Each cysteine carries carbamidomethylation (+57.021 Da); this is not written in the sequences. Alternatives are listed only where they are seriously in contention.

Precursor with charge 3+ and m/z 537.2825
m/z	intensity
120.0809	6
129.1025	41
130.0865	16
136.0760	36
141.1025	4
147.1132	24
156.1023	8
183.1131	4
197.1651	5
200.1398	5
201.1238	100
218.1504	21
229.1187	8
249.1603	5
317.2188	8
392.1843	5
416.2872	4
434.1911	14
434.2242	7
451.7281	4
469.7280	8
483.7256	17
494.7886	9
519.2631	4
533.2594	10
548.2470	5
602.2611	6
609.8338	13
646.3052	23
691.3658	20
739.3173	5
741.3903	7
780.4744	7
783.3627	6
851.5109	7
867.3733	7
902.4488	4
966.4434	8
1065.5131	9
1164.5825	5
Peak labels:
147.1132 y1 +K
218.1504 y2 +A
317.2188 y3 +V
416.2872 y4 +V
780.4744 y7 +HQV
851.5109 y8 +A
494.7886 y9 2+ +H
609.8338 y11 2+ +TE
691.3658 y12 2+ +Y
229.1187 b2 +DI
392.1843 b3 +Y
548.2470 b9 2+
129.1025 y1-H2O
130.0865 y1-NH3
200.1398 y2-H2O
201.1238 a2
136.0760 Imm-Y
Top hit: DIYTEHAHQVVVAK
Confidence: 0.99
Theoretical neutral mass: 1608.8260 Da
Precursor error: -0.2 ppm
Intensity explained: 65%
Cleavages seen: 10 of 13
Measured neutral mass: 1608.826 Da

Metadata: The sample material stems from Homo sapiens. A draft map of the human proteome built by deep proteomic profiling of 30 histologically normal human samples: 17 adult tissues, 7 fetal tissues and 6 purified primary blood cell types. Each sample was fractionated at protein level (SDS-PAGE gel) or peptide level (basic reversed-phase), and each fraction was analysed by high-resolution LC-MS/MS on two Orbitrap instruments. Sample conditions: clinical group: histologically normal; time: fetal; material: gut; extract: basic reversed-phase peptide fractionation; method: basic reversed-phase fractionation, LTQ Orbitrap Elite; fraction: 01. MS/MS fragmentation: HCD.